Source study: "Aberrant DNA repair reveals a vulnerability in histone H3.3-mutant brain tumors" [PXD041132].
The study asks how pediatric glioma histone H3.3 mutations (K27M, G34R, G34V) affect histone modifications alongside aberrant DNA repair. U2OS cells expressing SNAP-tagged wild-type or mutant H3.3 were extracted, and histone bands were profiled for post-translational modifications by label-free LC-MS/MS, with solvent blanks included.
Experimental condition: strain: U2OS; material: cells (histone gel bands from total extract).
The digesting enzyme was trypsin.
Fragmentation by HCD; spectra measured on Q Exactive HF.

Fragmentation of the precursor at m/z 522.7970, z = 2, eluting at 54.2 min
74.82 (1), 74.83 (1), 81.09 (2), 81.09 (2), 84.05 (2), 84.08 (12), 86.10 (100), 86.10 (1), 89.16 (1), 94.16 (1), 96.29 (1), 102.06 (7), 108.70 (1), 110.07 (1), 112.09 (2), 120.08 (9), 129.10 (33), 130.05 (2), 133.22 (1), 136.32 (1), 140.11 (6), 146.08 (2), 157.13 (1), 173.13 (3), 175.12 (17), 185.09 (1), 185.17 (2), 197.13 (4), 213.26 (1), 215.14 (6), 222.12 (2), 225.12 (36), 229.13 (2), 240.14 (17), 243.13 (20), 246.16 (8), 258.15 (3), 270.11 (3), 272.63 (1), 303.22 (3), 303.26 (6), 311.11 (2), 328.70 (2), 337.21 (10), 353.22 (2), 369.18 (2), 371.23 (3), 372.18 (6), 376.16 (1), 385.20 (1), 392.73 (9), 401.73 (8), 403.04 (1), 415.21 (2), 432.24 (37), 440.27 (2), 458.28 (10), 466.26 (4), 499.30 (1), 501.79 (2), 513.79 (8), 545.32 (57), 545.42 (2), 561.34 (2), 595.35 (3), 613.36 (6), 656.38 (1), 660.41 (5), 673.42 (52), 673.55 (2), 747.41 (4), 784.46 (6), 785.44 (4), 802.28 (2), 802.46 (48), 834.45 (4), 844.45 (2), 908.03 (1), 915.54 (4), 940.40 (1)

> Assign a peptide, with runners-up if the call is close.
(+42.01)-SIEKIWAR - 99%

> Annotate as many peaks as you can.
mz,ion
175.12,y1
246.16,y2
432.24,y3
545.32,y4
673.42,y5
337.21,y5^2+
802.46,y6
401.73,y6^2+
915.54,y7
458.28,y7^2+
130.05,b1
243.13,b2
372.18,b3
613.36,b5
229.13,y2-NH3
415.21,y3-NH3
656.38,y5-NH3
328.70,y5-NH3^2+
784.46,y6-H2O
785.44,y6-NH3
392.73,y6-H2O^2+
225.12,b2-H2O
595.35,b5-H2O
102.06,a1
215.14,a2
513.79,prec-H2O^2+
240.14,internal EK-H2O
258.15,internal EK
353.22,internal IEK-H2O
371.23,internal IEK
84.05,imm(E-H2O)
84.08,imm(K-NH3)
86.10,imm(L/I)
112.09,imm(R-NH3)

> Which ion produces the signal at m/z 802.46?
The peak at m/z 802.46 comes from y6, that is, the last 6 residues (EKIWAR), charge 1+.

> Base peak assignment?
m/z 86.10 is imm(L/I): the immonium ion of leucine or isoleucine.

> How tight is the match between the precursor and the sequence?
Referenced to the computed m/z of 522.7955, the error is +2.9 ppm.

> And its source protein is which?
Gamma-enolase (ENO2, P09104), residues 2 to 9.